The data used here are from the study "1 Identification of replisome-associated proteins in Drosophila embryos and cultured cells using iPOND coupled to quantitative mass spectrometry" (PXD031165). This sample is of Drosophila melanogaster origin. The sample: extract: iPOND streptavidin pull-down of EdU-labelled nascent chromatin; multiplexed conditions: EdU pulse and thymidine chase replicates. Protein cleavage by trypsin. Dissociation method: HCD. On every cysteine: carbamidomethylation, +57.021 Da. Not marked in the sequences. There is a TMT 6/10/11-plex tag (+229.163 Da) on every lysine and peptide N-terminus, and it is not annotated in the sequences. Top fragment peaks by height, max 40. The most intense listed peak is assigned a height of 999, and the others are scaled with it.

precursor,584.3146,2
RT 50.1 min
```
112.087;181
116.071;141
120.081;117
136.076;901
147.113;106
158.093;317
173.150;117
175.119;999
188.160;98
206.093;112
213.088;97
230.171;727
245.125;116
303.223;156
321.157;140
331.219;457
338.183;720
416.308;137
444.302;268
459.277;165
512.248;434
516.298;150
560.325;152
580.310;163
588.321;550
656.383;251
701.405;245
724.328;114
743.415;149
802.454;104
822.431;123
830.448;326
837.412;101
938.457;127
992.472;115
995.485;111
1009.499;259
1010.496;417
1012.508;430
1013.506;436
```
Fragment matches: y(1) +R (175.119); y(2) +Y (338.183); y(4) +LE (580.310); y(6) +QE (837.412); b(1) +T (331.219); b(2) +Q (459.277); b(3) +E (588.321); b(4) +L (701.405); b(5) +E (830.448); y(1)-NH3 (158.093); y(2)-NH3 (321.157); a(1) (303.223); a(3) (560.325); a(5) (802.454); immonium R-NH3 (112.087); immonium Y (136.076); whole tag (230.171)
Candidate: TQELEYR
Conf.: very strong
Mods: only the fixed ones | Elemental formula: C48[13C]4H83N12[15N]O17 | Cleavages seen: 6 of 6 | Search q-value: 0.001 | Protein's organism: Drosophila melanogaster | Neutral mass: 1166.615 Da | Residues the ladder does not order: none